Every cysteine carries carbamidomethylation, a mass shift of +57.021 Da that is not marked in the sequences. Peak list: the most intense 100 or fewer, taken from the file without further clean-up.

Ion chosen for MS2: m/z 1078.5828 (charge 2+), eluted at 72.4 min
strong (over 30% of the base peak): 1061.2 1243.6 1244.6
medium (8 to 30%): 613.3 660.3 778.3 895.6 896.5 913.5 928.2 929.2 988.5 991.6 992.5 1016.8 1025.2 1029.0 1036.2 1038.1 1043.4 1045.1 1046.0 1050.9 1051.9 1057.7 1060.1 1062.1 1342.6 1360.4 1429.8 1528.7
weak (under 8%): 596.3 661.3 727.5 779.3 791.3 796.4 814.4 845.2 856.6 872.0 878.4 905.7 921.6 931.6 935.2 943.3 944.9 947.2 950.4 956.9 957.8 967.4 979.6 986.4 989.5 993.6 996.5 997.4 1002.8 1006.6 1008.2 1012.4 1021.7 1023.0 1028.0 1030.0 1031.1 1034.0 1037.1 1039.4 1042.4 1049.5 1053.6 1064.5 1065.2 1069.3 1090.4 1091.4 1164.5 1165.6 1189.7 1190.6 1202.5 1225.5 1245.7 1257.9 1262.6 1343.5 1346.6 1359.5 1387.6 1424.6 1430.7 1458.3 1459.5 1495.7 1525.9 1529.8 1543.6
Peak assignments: y6 at 613.3; y12 at 1243.6; y13 +V at 1342.6; y14 +S at 1429.8; y15 +V at 1528.7; b8 at 814.4; b9 +V at 913.5; y6-NH3 at 596.3; b8-H2O at 796.4; b9-H2O at 895.6; b10-H2O at 992.5; b11-H2O at 1049.5; b10-H2O 13C at 993.6; y12 13C at 1244.6; y13 13C at 1343.5; y15 13C at 1529.8
Peptide candidates:
* AENITVVSVPGSFEIPVAAQK: 0.90
Molecular formula: C97H158N24O31; Precursor mass error: -0.7 ppm; Bond coverage: 5 of 20; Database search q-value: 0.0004; Order not fixed by the main ion series: A1-V6, P10-I15, P16-K21

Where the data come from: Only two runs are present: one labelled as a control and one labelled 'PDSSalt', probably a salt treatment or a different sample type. Proteins were cut into peptides with trypsin. Peptide fragmentation: CID. MS2 resolution: low (0.5 m/z tolerance).